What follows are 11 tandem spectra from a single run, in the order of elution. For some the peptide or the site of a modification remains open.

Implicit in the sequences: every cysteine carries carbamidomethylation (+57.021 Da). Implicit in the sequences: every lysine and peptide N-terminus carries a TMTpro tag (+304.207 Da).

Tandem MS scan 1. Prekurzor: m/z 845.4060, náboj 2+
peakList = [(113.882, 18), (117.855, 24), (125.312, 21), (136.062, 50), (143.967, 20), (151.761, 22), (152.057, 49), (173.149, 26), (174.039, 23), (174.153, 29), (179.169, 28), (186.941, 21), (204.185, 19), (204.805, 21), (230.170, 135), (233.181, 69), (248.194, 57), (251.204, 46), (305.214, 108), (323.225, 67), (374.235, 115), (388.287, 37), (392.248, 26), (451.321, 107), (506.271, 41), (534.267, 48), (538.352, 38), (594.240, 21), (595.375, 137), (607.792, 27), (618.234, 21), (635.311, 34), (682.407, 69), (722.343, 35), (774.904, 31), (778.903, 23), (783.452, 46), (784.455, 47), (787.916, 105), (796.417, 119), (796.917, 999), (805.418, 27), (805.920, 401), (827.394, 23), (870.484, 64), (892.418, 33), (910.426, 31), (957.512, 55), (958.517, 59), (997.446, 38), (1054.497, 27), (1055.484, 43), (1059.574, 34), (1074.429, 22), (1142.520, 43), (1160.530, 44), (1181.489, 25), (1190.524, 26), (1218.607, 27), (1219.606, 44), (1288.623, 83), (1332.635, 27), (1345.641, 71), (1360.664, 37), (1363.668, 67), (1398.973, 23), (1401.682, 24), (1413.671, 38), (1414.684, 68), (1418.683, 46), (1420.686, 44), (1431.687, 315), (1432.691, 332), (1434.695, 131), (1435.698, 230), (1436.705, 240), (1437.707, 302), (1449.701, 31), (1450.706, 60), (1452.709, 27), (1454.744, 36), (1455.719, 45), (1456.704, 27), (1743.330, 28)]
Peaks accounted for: 595.375 (y3), 796.417 (precursor-H3PO4++), 305.214 (tag ion), 451.321 (y1), 682.407 (y4), 870.484 (y6), 958.517 (y7 isotope), 957.512 (y7), 534.267 (b2-H3PO4), 784.455 (y5 isotope), 783.452 (y5), 538.352 (y2), 722.343 (b4-H3PO4), 635.311 (b3-H3PO4), 910.426 (b6-H3PO4), 1218.607 (y9)
Candidate sequences:
* S[+79.9663]CTSSTSGSK [75%]
* SCT[+79.9663]SSTSGSK [15%]

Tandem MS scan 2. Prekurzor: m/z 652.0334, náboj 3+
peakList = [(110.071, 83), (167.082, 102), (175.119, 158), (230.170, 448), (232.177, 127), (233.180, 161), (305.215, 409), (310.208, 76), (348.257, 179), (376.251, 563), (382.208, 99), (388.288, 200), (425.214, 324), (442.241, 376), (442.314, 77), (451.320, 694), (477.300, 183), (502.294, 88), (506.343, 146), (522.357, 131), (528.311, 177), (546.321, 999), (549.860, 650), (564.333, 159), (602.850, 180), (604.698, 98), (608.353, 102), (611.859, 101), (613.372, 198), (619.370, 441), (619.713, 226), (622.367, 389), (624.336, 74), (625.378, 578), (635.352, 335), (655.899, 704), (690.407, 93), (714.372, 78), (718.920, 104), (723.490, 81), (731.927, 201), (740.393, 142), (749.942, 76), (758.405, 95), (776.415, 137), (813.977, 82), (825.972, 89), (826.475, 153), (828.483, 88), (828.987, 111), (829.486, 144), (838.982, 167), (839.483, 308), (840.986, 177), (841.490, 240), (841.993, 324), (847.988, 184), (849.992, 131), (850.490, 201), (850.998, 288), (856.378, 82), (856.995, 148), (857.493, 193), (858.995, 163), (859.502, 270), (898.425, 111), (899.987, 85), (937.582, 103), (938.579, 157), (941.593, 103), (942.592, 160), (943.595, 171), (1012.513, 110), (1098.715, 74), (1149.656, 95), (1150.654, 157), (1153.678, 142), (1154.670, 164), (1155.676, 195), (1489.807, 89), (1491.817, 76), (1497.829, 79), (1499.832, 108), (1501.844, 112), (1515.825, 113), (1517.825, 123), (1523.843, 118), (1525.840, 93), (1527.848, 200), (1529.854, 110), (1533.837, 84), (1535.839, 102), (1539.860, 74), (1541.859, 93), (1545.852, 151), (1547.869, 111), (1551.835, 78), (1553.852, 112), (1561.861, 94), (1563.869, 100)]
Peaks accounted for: 546.321 (b3-H3PO4), 655.899 (y7++), 451.320 (y1), 549.860 (y5++), 376.251 (b1), 619.370 (precursor-H3PO4+++), 305.215 (tag ion), 477.300 (b2), 348.257 (a1), 506.343 (y4++), 758.405 (b5-H3PO4), 690.407 (y8-H3PO4++), 856.378 (b5), 442.314 (y2++), 1098.715 (y5)
Candidate sequences:
* ATS[+79.9663]PDSGAKK [99%]
Calculated mass: 1953.0754 Da

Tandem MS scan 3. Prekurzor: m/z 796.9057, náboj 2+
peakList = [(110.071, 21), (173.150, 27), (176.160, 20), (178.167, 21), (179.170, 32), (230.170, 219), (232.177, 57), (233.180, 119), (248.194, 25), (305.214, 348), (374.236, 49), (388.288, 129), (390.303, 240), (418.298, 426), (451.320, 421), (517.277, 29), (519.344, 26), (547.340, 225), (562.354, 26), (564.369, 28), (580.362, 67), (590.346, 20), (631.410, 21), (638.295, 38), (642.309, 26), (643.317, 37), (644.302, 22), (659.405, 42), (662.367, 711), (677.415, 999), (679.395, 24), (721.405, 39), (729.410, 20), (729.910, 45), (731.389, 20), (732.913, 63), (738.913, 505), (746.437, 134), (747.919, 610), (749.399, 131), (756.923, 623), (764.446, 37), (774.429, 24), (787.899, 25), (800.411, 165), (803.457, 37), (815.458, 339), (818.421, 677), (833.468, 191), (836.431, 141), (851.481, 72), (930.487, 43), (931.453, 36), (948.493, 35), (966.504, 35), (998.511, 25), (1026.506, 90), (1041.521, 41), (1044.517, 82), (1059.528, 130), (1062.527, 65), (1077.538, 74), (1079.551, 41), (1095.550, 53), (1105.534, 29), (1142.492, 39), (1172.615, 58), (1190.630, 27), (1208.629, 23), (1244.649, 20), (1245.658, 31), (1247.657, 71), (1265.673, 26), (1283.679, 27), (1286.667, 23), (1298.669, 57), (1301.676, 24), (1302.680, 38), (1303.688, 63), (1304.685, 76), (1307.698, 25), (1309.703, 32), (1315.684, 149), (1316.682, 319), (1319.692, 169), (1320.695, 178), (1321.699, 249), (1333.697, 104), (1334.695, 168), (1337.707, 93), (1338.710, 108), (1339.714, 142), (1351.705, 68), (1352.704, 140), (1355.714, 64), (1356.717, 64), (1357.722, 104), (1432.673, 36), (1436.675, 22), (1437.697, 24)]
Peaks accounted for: 677.415 (y3), 662.367 (b3), 818.421 (b5-H3PO4), 747.919 (precursor-H3PO4++), 418.298 (b1), 451.320 (y1), 305.214 (tag ion), 390.303 (a1), 547.340 (b2), 833.468 (y5-H3PO4), 746.437 (y4-H3PO4), 749.399 (b4), 1044.517 (b7-H3PO4), 1077.538 (y7-H3PO4), 580.362 (y2), 659.405 (y3-H2O), 721.405 (a4), 1142.492 (b7), 931.453 (y5), 948.493 (y6-H3PO4), 519.344 (a2), 562.354 (y2-H2O), 787.899 (precursor-H2O++), 731.389 (b4-H2O)
Candidate sequences:
* IEDSS[+79.9663]PEK [98%]
Calculated mass: 1591.7992 Da

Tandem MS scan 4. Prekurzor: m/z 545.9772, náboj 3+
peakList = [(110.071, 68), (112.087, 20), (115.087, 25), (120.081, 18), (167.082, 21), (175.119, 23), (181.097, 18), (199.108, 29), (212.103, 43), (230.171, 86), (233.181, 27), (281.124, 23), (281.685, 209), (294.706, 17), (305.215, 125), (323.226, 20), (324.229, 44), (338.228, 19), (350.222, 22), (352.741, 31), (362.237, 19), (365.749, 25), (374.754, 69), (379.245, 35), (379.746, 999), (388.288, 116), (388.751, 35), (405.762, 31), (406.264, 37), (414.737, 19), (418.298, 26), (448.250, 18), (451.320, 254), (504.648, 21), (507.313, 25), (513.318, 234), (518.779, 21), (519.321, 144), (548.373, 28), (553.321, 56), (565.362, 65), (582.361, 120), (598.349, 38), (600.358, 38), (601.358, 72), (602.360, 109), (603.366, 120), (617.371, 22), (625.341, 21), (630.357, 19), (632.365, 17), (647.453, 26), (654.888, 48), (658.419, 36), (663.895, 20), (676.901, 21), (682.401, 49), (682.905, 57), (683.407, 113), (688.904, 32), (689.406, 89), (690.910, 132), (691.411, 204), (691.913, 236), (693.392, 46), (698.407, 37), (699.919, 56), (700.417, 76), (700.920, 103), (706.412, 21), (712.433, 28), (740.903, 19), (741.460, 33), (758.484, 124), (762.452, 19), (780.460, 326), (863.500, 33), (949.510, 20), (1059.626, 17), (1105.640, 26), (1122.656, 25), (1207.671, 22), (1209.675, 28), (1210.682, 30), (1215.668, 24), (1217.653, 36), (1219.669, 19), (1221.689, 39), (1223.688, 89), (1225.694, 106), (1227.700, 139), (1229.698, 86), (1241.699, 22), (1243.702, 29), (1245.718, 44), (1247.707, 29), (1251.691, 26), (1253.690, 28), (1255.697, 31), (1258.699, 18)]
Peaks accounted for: 379.746 (b4-H3PO4++), 780.460 (y4), 451.320 (y1), 513.318 (precursor-H3PO4+++), 281.685 (b2++), 305.215 (tag ion), 758.484 (b4-H3PO4), 582.361 (y2), 683.407 (y3), 406.264 (b1), 658.419 (b3-NH3), 863.500 (y5-H3PO4), 647.453 (a3), 518.779 (b6-H2O++), 112.087 (imm R-NH3), 338.228 (b3++), 762.452 (y4-H2O)
Candidate sequences:
* TRIT[+79.9663]PTMK [99%]
Calculated mass: 1634.9076 Da

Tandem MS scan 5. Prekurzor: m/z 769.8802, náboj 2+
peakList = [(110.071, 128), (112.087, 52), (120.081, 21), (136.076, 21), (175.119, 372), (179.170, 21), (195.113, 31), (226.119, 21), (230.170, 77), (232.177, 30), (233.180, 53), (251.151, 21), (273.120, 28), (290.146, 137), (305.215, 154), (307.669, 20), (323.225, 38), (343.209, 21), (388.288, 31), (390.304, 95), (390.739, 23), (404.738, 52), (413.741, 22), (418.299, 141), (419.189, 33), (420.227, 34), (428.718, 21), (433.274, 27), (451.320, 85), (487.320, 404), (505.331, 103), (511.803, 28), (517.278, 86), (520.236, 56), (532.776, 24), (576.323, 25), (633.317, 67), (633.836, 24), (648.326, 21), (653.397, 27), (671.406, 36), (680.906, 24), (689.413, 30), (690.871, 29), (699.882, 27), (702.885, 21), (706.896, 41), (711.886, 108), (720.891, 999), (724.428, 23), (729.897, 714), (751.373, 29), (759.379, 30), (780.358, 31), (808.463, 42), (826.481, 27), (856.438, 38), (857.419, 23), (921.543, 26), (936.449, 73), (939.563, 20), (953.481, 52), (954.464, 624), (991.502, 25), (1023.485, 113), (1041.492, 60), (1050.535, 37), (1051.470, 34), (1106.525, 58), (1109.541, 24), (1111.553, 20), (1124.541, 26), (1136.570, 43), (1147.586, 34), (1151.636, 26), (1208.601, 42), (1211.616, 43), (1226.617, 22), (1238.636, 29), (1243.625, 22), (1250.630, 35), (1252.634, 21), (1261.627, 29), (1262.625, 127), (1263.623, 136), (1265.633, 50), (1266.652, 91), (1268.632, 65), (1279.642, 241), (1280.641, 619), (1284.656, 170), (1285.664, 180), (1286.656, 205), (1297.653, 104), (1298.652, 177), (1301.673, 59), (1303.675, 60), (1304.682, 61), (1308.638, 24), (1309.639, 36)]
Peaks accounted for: 720.891 (precursor-H3PO4++), 954.464 (y8), 487.320 (b2-H3PO4), 175.119 (y1), 305.215 (tag ion), 418.299 (b1), 290.146 (y2), 110.071 (imm H), 1023.485 (y9-H3PO4), 390.304 (a1), 936.449 (y8-H2O), 633.317 (y5), 520.236 (y4), 112.087 (imm R-NH3), 404.738 (b5-H3PO4++), 808.463 (b5-H3PO4), 671.406 (b4-H3PO4), 419.189 (y3), 751.373 (b4-H2O), 273.120 (y2-NH3), 511.803 (b7-H3PO4++), 1151.636 (b8-H3PO4), 921.543 (b6-H3PO4), 576.323 (b8-H3PO4++), 633.836 (b9-H3PO4++), 857.419 (y7), 251.151 (int. HL)
Candidate sequences:
* LS[+79.9663]PSHLTEDR [99%]
Calculated mass: 1537.7462 Da

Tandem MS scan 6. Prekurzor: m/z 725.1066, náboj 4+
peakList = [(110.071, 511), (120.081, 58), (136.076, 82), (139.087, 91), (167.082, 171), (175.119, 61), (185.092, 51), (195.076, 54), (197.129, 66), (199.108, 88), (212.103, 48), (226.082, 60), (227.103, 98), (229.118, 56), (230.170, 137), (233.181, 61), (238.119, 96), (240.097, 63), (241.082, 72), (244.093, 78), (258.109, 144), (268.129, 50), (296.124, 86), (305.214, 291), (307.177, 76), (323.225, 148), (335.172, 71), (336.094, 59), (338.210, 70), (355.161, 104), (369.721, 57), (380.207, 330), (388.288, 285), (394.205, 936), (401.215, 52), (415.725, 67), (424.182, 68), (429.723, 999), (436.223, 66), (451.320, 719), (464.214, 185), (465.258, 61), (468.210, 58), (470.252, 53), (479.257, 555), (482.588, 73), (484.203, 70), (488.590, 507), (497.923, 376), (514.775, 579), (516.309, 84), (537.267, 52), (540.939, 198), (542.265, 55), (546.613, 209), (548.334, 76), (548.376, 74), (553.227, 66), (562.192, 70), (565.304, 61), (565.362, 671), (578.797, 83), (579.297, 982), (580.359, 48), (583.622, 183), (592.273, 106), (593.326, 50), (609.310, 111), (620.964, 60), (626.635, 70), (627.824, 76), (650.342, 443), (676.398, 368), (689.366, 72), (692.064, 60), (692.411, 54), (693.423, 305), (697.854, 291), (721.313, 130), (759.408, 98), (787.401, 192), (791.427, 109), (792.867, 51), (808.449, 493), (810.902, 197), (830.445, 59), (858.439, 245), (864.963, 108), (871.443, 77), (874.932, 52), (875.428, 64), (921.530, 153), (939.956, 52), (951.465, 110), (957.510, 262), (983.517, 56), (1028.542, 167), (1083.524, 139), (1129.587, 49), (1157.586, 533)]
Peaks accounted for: 429.723 (b7++), 579.297 (b10++), 394.205 (b6++), 451.320 (y1), 565.362 (y2), 514.775 (b9++), 479.257 (b8++), 1157.586 (b10), 110.071 (imm H), 808.449 (y4), 650.342 (b5), 676.398 (y3-NH3), 693.423 (y3), 305.214 (tag ion), 697.854 (b13-H3PO4++), 957.510 (b8), 858.439 (b7), 810.902 (b15-H3PO4++), 787.401 (b6), 1028.542 (b9), 921.530 (y5), 258.109 (int. EQ), 791.427 (y4-NH3), 355.161 (int. PEQ), 759.408 (a6), 227.103 (int. EP), 199.108 (int. EP-CO), 244.093 (int. DQ), 627.824 (b11++), 548.334 (y2-NH3), 484.203 (int. PEQE), 562.192 (int. PAS[+79.9663]PE), 875.428 (b16-H3PO4++ isotope), 240.097 (int. EQ-H2O), 830.445 (a7), 336.094 (int. PAS[+79.9663]), 229.118 (int. LD), 470.252 (b8-H2O++), 874.932 (b16-H3PO4++), 593.326 (b4), 1129.587 (a10)
Candidate sequences:
* SGGSGHAVAEPAS[+79.9663]PEQELDQNK via the M+1 peak [99%]
Calculated mass: 2895.3897 Da

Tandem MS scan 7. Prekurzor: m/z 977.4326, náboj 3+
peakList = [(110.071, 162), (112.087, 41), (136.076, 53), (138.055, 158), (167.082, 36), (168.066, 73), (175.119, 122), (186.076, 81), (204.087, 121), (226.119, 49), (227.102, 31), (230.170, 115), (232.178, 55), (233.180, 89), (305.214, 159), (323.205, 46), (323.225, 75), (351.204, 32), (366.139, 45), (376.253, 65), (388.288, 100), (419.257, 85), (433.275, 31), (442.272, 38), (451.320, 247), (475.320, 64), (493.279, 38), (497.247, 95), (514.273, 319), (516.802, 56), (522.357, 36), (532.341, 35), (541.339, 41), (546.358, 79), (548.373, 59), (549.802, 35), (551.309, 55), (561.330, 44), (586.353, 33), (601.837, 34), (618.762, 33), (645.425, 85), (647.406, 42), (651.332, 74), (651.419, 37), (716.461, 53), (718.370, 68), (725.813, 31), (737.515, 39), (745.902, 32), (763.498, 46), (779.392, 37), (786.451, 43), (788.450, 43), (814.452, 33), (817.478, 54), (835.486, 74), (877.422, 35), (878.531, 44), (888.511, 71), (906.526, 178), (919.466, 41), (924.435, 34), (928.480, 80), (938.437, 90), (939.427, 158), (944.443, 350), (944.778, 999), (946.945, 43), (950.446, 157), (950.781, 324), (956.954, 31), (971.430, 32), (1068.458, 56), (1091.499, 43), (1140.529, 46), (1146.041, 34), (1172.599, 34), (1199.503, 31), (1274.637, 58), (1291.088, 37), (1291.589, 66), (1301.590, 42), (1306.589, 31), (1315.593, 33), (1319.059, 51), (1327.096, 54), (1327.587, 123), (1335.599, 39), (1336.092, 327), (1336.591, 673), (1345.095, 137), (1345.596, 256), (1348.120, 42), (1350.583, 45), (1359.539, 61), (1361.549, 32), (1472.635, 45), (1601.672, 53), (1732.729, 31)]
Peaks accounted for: 944.778 (precursor-H3PO4+++ isotope), 944.443 (precursor-H3PO4+++), 514.273 (y4), 110.071 (imm H), 305.214 (tag ion), 939.427 (y7), 175.119 (y1), 497.247 (y4-NH3), 645.425 (b3), 419.257 (b1), 651.332 (y5), 1359.539 (y10), 1068.458 (y8), 516.802 (b6++), 551.309 (b7-H3PO4++), 716.461 (b4), 1601.672 (y12), 946.945 (b13-H3PO4++), 112.087 (imm R-NH3), 779.392 (y6), 532.341 (b2), 971.430 (precursor-NH3+++), 1199.503 (y9)
Candidate sequences:
* NILACRS[+79.9663]EELCMECQHPNQR via the M+1 peak [99%]
Calculated mass: 2928.2825 Da

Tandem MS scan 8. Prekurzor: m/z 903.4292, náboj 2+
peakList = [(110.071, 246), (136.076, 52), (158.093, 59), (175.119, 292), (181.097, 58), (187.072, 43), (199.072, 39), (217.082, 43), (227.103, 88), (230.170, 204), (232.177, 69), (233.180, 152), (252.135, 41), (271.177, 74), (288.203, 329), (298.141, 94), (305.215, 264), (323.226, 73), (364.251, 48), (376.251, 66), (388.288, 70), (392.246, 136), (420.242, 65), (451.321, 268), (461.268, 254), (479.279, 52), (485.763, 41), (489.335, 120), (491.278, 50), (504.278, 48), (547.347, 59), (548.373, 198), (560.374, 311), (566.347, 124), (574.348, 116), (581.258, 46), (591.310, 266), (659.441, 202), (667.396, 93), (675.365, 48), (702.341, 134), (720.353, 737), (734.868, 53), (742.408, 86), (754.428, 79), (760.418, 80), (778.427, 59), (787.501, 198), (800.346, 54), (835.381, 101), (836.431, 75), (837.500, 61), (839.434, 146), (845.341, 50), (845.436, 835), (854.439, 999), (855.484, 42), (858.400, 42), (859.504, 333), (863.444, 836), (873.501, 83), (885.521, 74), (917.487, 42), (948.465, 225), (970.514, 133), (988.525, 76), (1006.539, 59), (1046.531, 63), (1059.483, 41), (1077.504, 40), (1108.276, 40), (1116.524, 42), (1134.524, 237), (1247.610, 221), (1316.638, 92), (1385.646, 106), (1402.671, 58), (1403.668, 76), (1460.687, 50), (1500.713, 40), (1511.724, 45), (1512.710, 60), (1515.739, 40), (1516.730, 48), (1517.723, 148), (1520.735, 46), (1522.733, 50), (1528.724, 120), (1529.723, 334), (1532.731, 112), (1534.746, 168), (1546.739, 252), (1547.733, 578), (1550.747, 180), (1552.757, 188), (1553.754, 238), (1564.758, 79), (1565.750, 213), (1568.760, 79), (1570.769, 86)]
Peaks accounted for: 854.439 (precursor-H3PO4++), 720.353 (y6), 288.203 (y2), 175.119 (y1), 591.310 (y5), 305.215 (tag ion), 461.268 (b2-H3PO4), 1134.524 (y10), 948.465 (y8), 1247.610 (y11), 392.246 (b1), 702.341 (y6-H2O), 574.348 (b3-H3PO4), 835.381 (y7), 1316.638 (y12-H3PO4), 873.501 (b6-H3PO4), 760.418 (b5-H3PO4), 988.525 (b7-H3PO4), 271.177 (y2-NH3), 158.093 (y1-NH3), 364.251 (a1), 504.278 (y4), 858.400 (b5), 1116.524 (y10-H2O), 1077.504 (y9)
Candidate sequences:
* SS[+79.9663]LGEIDESSELR [99%]
Calculated mass: 1804.8416 Da

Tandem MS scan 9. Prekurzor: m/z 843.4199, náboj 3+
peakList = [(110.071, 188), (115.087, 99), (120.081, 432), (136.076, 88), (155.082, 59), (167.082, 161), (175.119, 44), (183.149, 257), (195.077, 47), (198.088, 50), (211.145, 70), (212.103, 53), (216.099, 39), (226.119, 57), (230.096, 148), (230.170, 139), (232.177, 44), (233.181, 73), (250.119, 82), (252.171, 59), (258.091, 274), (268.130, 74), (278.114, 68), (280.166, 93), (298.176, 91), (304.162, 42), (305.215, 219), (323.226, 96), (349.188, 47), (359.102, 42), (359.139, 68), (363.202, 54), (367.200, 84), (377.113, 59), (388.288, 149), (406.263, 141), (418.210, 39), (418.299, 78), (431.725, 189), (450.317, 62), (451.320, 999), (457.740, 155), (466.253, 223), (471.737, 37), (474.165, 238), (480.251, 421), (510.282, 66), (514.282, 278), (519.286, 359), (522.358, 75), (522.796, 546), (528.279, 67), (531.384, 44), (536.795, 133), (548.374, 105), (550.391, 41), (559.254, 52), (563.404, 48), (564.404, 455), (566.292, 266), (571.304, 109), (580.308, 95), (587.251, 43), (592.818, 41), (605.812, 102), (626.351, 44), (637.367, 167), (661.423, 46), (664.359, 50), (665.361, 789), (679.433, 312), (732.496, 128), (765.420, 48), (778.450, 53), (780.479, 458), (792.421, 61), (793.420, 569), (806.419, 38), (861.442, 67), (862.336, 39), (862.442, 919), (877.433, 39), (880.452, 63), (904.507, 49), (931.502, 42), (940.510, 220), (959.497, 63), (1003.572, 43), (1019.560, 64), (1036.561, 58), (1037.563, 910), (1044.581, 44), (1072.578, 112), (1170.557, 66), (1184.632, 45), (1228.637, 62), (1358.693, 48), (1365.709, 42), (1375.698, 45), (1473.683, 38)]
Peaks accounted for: -
Candidate sequences: no reliable match

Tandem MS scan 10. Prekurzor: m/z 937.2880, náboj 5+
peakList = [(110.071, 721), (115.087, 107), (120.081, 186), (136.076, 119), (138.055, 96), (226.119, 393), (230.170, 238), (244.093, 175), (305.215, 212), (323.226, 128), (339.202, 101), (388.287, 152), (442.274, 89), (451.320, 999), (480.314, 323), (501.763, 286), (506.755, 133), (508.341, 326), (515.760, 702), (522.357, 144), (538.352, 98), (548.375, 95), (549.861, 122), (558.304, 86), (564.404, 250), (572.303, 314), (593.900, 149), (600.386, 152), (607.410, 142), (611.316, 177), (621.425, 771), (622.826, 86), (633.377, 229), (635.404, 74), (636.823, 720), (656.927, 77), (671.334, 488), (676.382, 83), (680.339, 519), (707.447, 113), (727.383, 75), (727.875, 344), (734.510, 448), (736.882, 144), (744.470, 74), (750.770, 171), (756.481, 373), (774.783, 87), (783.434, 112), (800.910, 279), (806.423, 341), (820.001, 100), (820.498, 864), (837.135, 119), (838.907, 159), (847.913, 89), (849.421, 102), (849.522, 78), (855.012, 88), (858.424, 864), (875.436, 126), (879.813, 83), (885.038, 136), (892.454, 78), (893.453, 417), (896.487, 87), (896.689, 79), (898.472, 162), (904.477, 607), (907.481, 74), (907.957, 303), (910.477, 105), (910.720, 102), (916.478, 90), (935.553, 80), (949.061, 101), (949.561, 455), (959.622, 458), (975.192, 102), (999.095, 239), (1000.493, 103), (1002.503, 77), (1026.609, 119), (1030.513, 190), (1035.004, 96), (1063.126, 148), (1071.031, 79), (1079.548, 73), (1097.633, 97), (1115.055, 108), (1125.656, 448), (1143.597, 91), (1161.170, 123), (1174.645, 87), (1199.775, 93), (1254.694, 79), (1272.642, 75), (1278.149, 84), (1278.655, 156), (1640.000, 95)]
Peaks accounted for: 451.320 (y1), 621.425 (y3), 959.622 (y6), 949.561 (b11++), 734.510 (y4), 756.481 (b8++), 480.314 (y6++), 564.404 (y2), 999.095 (b12++), 633.377 (b11+++), 305.215 (tag ion), 593.900 (b5++), 1063.126 (b13++), 885.038 (b10++), 339.202 (int. PQL), 1097.633 (b14-H3PO4++), 1254.694 (b17-H3PO4++), 849.522 (b9++)
Candidate sequences:
* RKPPVPLDWAEVQS[+79.9663]QGEETNASDQQNEPQLGLK via the M+1 peak [65%]
* RKPPVPLDWAEVQS[+79.9663]QGEETN[+0.9840]ASDQQNEPQLGLK [5%]
* RKPPVPLDWAEVQSQGEETNAS[+79.9663]DQQNEPQLGLK via the M+1 peak [5%]
* RKPPVPLDWAEVQS[+79.9663]QGEETNASDQQN[+0.9840]EPQLGLK [5%]

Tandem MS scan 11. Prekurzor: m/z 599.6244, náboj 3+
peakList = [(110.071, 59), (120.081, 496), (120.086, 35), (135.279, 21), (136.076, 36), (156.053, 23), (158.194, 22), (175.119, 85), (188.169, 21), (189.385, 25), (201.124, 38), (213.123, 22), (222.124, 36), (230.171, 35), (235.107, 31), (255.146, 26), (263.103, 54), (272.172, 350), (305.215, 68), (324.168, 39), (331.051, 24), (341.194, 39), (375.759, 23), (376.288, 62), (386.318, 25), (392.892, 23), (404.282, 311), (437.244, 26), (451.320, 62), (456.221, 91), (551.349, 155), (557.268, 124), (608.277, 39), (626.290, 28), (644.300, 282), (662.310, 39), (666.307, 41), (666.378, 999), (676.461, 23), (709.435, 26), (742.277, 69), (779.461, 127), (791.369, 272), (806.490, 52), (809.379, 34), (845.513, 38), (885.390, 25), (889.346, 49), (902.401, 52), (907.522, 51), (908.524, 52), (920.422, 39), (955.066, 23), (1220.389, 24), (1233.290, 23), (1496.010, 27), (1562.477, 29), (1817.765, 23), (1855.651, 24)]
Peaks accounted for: 666.378 (b3), 120.081 (imm F), 272.172 (y2), 404.282 (b1), 644.300 (y6-H3PO4), 791.369 (y7-H3PO4), 551.349 (b2), 779.461 (b4), 557.268 (y5-H3PO4), 456.221 (y4-H3PO4), 175.119 (y1), 742.277 (y6), 305.215 (tag ion), 376.288 (a1), 263.103 (int. FD), 908.524 (b5 isotope), 907.522 (b5), 889.346 (y7), 341.194 (y3-H3PO4), 235.107 (int. FS), 255.146 (y2-NH3)
Candidate sequences:
* VFDLQFSTDS[+79.9663]PR via the M+1 peak [95%]
Calculated mass: 1794.8514 Da

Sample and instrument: Taxon: Homo sapiens. Sample conditions: strain: HEC-50B; material: cells; time: 12 days culture; extract: phosphopeptides (Fe-NTA enrichment); mixed conditions: wild type and MAPK14 knockout, 2D monolayer and 3D spheroid; fraction: 2. Protease used: trypsin. Instrument: Orbitrap Exploris 480; fragmentation: HCD.